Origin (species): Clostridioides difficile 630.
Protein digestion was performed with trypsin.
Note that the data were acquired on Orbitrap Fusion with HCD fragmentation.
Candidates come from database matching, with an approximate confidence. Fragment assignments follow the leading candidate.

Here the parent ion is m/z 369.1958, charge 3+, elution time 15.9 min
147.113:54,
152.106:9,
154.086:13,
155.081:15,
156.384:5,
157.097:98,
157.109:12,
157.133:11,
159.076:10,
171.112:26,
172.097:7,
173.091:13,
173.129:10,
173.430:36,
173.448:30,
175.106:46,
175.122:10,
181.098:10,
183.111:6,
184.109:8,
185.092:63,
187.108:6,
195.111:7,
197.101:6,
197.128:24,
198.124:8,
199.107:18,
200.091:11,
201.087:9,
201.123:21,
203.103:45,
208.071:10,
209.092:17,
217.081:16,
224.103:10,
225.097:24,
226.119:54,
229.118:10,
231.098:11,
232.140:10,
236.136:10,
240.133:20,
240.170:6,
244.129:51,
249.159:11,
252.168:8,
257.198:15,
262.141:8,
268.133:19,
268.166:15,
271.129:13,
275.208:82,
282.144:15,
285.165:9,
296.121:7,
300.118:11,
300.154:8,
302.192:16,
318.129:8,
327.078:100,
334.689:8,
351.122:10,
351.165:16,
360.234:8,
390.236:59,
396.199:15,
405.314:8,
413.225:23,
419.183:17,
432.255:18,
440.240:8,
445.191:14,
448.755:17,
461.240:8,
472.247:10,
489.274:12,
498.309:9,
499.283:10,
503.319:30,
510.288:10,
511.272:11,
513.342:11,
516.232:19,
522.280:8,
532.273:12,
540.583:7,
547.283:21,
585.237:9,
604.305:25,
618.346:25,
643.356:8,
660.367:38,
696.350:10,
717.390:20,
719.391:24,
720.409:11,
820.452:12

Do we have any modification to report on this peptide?
No modifications to list.

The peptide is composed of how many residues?
Peptide length = 10 residues.

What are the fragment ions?
y1 +K (147.113); y2 +K (275.208); y3 +D (390.236); y4 +I (503.319); y5 +D (618.346); y6 +T (719.391); b2 +SP (185.092); y2-H2O (257.198); y3-NH3^2+ (187.108); a2 (157.097); int. PTT-H2O (282.144); int. TTD-H2O (300.118); int. PTT (300.154); int. TTD (318.129); int. TDID (445.191); int. PTTTD (516.232)

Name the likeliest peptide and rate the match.
SPTTTDIDKK (firm, 99%)